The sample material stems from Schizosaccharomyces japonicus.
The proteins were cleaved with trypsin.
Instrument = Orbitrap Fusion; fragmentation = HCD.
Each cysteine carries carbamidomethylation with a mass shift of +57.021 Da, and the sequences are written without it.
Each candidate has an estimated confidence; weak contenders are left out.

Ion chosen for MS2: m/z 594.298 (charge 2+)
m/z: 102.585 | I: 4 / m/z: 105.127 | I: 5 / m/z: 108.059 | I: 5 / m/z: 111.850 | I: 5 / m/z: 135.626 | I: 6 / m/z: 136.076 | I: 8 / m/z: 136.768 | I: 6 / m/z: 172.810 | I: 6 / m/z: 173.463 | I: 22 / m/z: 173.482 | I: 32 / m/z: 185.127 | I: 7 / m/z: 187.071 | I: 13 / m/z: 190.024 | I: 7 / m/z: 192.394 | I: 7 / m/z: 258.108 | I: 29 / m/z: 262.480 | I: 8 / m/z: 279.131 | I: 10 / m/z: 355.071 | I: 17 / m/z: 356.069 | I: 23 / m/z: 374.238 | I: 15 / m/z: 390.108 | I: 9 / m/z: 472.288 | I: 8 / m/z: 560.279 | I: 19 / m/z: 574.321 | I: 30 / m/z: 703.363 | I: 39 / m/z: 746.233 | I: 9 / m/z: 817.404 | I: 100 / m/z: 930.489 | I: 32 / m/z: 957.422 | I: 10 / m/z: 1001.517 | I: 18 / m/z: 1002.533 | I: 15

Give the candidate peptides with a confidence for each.
ADALNEAELGGK
Assignment confidence: 0.99
Other candidates: none in contention

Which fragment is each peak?
ion	m/z
y4	374.24
y6	574.32
y7	703.36
y8	817.40
y9	930.49
y10	1001.52
b2	187.07
b3	258.11
int AL	185.13

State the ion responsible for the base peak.
It is y8 at m/z 817.404: the last 8 residues (NEAELGGK), charge 1+.

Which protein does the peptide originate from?
Adenylosuccinate synthetase (SJAG_00044, B6JUV1), residues 126 to 137.

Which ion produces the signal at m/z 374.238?
m/z: 374.238 | Ion: y4 | Description: the last 4 residues (LGGK), charge 1+

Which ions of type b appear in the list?
b2 and b3.